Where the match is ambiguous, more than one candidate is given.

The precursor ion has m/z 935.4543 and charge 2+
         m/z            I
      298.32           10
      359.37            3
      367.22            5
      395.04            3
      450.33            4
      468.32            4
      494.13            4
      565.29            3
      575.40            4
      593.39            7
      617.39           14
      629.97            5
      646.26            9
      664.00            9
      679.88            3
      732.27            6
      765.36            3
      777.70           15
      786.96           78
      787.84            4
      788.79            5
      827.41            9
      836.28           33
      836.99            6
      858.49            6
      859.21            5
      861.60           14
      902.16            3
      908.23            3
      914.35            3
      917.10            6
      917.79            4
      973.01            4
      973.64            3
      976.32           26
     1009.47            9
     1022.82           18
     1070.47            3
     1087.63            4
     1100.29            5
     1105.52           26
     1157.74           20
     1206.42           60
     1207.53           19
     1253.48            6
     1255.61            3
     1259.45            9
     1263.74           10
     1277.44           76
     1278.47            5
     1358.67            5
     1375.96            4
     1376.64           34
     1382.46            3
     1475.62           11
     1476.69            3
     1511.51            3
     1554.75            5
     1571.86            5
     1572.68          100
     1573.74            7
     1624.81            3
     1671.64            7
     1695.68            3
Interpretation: TPVPVVATEDEDEELAR (very strong, 99%)
Elemental formula: C79H128N20O32 | Intensity explained: 79% | Bond coverage: 15 of 16 | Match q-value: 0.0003 | Precursor neutral mass: 1868.894 Da | Stretches of unproven order: T1-P2
Matched peaks: [(1572.68, "y14"), (786.96, "y14 2+"), (1277.44, "y11"), (1206.42, "y10"), (1376.64, "y12"), (836.28, "y15 2+"), (1105.52, "y9"), (976.32, "y8"), (1207.53, "y10 iso1"), (861.60, "y7"), (617.39, "y5"), (1475.62, "y13"), (298.32, "b3"), (1259.45, "y11-H2O"), (827.41, "y15-H2O 2+"), (1009.47, "b10"), (646.26, "b7-H2O"), (593.39, "b6"), (1671.64, "y15"), (1573.74, "y14 iso1"), (1253.48, "b12"), (732.27, "y6"), (1358.67, "y12-H2O"), (367.22, "a4"), (1278.47, "y11 iso1"), (1554.75, "y14-H2O"), (575.40, "b6-H2O"), (494.13, "b5"), (395.04, "b4"), (1511.51, "b14"), (1382.46, "b13"), (1695.68, "b16"), (1476.69, "y13 iso1"), (565.29, "a6"), (765.36, "b8"), (1624.81, "b15"), (359.37, "y3")]

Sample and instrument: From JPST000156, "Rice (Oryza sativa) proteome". Taxonomy: Oryza sativa. The peptides result from digestion with trypsin. Instrument used: LTQ Orbitrap. Fragment masses are of low resolution, good to about 0.5 m/z.